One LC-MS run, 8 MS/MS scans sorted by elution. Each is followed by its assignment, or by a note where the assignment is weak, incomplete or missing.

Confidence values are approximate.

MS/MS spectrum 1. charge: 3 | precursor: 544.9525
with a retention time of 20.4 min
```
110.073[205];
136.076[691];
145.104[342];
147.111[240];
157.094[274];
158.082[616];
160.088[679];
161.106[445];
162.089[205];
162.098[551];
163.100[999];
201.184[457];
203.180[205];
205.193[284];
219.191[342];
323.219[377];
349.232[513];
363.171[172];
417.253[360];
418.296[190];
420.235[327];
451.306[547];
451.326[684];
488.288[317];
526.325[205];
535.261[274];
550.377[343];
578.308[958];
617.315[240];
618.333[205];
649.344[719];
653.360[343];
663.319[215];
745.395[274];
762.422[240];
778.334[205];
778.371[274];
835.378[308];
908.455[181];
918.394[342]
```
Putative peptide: [+304.2054]-DDQDGTFVK[+304.2054] 0.90
Chemical formula: C57[13C]14H113N17[15N]2O24 | Error: -15.9 ppm | Measured neutral mass: 1631.836 Da
Ions assigned: 349.23 y3++, 420.24 b1, 451.33 y1, 535.26 b2, 550.38 y2, 663.32 b3, 778.33 b4, 835.38 b5, 918.39 b6-H2O

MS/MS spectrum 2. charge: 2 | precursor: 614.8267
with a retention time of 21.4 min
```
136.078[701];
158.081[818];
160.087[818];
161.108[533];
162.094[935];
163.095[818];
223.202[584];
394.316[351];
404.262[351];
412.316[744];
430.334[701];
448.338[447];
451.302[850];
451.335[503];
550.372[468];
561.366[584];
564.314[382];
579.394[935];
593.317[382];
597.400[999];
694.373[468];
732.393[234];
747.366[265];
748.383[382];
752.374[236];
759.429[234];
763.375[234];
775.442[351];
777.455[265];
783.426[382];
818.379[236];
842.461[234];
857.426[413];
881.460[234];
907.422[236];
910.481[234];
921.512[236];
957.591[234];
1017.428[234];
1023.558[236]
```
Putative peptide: no reliable match
Measured neutral mass: 1227.639 Da

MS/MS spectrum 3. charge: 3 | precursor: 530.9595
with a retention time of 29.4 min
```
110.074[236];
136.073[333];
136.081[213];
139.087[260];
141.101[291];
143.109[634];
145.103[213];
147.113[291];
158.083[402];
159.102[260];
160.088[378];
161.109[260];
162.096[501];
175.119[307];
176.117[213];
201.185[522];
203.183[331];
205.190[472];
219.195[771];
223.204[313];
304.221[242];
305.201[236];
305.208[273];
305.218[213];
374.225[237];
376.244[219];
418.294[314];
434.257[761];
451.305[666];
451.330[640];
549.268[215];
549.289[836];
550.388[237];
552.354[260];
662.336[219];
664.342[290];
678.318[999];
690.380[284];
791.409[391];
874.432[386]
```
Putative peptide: [+304.2054]-EDELTFTK[+304.2054] 0.25
Measured neutral mass: 1589.857 Da
Ions assigned: 434.26 b1, 549.29 b2, 678.32 b3, 791.41 b4, 874.43 b5-H2O

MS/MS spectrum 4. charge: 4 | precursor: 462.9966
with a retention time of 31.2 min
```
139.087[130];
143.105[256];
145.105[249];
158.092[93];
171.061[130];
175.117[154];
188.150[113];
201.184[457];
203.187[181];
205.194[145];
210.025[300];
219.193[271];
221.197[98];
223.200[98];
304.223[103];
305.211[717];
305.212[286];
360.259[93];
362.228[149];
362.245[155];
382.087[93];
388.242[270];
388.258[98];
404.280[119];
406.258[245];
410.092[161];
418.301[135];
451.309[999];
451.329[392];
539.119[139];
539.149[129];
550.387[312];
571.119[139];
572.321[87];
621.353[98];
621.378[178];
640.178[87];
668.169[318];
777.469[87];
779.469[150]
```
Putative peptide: no reliable match
Measured neutral mass: 1847.957 Da

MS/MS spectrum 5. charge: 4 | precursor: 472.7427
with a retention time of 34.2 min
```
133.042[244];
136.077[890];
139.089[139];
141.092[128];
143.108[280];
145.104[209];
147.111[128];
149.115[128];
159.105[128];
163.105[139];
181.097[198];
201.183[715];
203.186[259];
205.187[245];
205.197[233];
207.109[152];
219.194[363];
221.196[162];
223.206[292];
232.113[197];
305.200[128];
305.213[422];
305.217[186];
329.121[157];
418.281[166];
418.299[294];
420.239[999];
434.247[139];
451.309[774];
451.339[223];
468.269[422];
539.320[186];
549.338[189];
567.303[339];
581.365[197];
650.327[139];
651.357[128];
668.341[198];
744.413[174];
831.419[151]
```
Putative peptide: [+304.2054]-YLYC[+57.0215]PC[+57.0215]FEK[+304.2054] 0.25
Measured neutral mass: 1886.942 Da
Ions assigned: 133.04 immonium C(cam), 136.08 immonium Y, 305.21 tag ion, 451.31 y1, 468.27 b1, 581.37 b2, 744.41 b3

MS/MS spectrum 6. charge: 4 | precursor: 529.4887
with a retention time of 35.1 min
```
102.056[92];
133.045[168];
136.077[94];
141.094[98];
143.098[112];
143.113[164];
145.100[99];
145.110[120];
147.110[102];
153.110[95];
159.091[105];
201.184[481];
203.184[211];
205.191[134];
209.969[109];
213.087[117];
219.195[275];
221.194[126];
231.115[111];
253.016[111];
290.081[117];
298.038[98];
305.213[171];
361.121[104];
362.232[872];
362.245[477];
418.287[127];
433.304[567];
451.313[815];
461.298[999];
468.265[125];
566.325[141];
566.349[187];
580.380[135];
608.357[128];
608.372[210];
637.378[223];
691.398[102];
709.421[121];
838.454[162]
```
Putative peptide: not identified
Measured neutral mass: 2113.926 Da

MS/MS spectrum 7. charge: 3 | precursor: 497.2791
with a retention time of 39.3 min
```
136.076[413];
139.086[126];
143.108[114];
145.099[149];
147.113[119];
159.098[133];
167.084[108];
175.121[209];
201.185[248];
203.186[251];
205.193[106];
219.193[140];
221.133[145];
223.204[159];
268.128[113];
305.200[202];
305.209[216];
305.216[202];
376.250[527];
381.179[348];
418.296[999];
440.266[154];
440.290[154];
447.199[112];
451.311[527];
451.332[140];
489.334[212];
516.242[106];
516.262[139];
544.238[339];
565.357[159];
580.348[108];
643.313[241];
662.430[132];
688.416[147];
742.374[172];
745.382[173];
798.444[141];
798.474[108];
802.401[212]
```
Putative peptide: [+304.2054]-ALAQGPWWTR 0.60
Measured neutral mass: 1488.815 Da
Ions assigned: 175.12 y1, 305.22 tag ion, 376.25 b1, 489.33 b2, 745.38 y5, 802.40 y6

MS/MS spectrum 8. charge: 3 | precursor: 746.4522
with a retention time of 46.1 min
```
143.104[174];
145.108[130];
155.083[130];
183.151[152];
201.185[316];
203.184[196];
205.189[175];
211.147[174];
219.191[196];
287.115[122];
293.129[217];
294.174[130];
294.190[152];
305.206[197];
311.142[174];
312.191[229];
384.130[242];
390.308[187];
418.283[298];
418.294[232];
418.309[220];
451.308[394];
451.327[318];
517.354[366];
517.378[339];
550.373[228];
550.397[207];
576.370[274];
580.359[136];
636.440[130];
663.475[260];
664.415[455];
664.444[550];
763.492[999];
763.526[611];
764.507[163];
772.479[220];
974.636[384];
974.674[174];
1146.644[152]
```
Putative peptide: [+304.2054]-IVFVPGC[+57.0215]SVPLTIVK[+304.2054] 0.85
Chemical formula: C91[13C]14H177N23[15N]2O25S | Error: -5.8 ppm | Measured neutral mass: 2236.335 Da
Ions assigned: 390.31 a1, 418.29 b1, 451.33 y1, 517.38 b2, 550.40 y2, 636.44 a3, 663.48 y3, 664.44 b3, 763.49 b4, 764.51 y4, 974.67 y6, 1146.64 b8-H2O

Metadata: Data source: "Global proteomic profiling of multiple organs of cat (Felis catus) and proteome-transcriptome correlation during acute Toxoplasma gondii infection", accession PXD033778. The material is from Felis catus. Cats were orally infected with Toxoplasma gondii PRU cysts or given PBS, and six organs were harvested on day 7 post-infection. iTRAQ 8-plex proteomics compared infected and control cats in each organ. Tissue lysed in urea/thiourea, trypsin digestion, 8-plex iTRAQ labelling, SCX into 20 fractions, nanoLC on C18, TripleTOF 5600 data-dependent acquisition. Conditions of this sample: time: 7 days post-infection. Proteins were digested with trypsin. The spectra were recorded on TripleTOF 5600.